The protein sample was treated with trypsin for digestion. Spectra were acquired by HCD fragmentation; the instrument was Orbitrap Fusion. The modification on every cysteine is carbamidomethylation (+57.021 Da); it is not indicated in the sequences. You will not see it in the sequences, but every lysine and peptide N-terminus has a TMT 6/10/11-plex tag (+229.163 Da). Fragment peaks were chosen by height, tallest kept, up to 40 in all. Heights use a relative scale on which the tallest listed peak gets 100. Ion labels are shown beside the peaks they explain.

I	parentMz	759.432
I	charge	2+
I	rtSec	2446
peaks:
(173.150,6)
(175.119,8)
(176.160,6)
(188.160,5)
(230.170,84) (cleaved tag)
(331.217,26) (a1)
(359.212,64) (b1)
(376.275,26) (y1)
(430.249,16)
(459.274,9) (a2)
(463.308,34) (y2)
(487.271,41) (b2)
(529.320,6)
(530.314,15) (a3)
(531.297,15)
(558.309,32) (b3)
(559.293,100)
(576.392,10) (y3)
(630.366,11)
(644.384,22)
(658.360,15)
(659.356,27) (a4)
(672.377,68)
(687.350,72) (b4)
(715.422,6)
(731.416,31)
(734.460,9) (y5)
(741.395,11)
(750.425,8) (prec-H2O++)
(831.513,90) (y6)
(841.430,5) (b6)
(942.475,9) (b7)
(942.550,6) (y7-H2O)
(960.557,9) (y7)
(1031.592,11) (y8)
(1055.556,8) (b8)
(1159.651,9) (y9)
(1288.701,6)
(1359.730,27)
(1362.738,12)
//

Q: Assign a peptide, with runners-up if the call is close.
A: EQAEPGTISK (confidence 99%)